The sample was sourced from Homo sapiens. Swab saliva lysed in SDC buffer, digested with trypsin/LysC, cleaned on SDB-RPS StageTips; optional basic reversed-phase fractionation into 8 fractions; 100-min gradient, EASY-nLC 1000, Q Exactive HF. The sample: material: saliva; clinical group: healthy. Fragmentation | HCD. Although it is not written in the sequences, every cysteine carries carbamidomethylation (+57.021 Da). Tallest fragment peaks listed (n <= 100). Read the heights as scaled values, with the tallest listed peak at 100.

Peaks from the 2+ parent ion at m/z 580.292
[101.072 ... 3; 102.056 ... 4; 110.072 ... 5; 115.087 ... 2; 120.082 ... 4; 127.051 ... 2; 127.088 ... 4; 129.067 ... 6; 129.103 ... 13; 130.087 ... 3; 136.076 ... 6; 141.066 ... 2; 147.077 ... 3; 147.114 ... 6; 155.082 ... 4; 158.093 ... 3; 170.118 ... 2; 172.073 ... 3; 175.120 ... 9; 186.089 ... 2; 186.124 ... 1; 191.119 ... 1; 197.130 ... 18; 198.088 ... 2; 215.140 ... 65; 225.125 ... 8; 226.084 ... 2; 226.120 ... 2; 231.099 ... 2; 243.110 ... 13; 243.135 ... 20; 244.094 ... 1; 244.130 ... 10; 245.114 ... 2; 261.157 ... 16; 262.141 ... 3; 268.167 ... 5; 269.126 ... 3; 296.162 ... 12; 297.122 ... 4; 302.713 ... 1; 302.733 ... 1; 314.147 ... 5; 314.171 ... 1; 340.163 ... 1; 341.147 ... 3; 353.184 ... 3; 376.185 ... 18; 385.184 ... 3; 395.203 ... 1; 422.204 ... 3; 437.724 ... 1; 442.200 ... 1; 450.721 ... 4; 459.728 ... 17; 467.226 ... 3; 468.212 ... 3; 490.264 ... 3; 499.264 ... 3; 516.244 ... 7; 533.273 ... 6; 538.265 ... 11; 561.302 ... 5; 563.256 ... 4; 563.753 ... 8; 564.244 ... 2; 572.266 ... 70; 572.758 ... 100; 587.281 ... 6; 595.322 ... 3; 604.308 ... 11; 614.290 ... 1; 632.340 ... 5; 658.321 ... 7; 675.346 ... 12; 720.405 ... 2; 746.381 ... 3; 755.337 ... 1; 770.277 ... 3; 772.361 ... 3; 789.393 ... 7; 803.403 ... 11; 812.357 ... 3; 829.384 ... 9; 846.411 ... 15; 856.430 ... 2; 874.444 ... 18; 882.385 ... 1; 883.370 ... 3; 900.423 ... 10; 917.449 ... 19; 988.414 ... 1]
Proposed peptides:
1. ELAGNAARDN(deam)K (90%)
2. ELAGNAAR(cit)DNK (10%)
The peaks do not settle the modification site.
Elemental formula: C46H78N16O19
Calculated mass: 1158.5629 Da
Share of listed intensity explained: 41%
Cleavages seen: 8 of 10
Observed mass: 1158.569 Da
Order not shown by the fragments: E1-L2, R8-D9
Marked peaks for the leading candidate:
- 147.114: y1+
- 262.141: y2+
- 533.273: y4+
- 604.308: y5+
- 675.346: y6+
- 789.393: y7+
- 846.411: y8+
- 917.449: y9+
- 243.135: b2+
- 314.171: b3+
- 129.103: y1-H2O+
- 130.087: y1-NH3+
- 244.130: y2-H2O+
- 245.114: y2-NH3+
- 516.244: y4-NH3+
- 587.281: y5-NH3+
- 658.321: y6-NH3+
- 772.361: y7-NH3+
- 829.384: y8-NH3+
- 900.423: y9-NH3+
- 225.125: b2-H2O+
- 296.162: b3-H2O+
- 353.184: b4-H2O+
- 467.226: b5-H2O+
- 468.212: b5-NH3+
- 538.265: b6-H2O+
- 102.056: a1+
- 215.140: a2+
- 243.110: internal-AGN
- 314.147: internal-AGNA